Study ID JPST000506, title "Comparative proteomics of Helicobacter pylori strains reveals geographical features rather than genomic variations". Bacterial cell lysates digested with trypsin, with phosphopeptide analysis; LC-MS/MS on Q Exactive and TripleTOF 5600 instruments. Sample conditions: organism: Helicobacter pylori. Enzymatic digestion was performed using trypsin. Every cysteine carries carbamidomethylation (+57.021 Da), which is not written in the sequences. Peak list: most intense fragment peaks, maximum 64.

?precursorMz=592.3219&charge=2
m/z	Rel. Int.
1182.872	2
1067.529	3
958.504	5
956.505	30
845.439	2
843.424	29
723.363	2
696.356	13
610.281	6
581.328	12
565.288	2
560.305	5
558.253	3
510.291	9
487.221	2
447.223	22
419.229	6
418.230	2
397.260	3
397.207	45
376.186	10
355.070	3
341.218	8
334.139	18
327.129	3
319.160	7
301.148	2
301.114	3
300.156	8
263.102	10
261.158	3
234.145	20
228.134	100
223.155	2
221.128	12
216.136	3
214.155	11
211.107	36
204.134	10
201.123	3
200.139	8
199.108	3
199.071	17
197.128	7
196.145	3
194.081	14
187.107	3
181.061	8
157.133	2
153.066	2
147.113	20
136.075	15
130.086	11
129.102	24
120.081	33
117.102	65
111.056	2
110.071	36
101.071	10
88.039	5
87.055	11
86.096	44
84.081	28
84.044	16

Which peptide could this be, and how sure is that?
VQIFDAIYSK
Estimated probability: 99%

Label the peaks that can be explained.
* 84.044 = Q-NH3 immonium
* 84.081 = K-NH3 immonium
* 86.096 = L/I immonium
* 88.039 = D immonium
* 101.071 = Q immonium
* 120.081 = F immonium
* 129.102 = y1-H2O+
* 130.086 = y1-NH3+
* 136.075 = Y immonium
* 147.113 = y1+
* 200.139 = a2+
* 211.107 = b2-NH3+
* 216.136 = y2-H2O+
* 228.134 = b2+
* 234.145 = y2+
* 261.158 = IF internal
* 263.102 = FD internal
* 300.156 = DAI internal
* 334.139 = FDA internal
* 341.218 = b3+
* 376.186 = IFD internal
* 397.207 = y3+
* 447.223 = IFDA internal
* 510.291 = y4+
* 581.328 = y5+
* 696.356 = y6+
* 843.424 = y7+
* 956.505 = y8+

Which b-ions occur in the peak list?
b2 and b3.

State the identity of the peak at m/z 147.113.
m/z: 147.113 | Ion: y1+ | Description: the last residue (K), charge 1+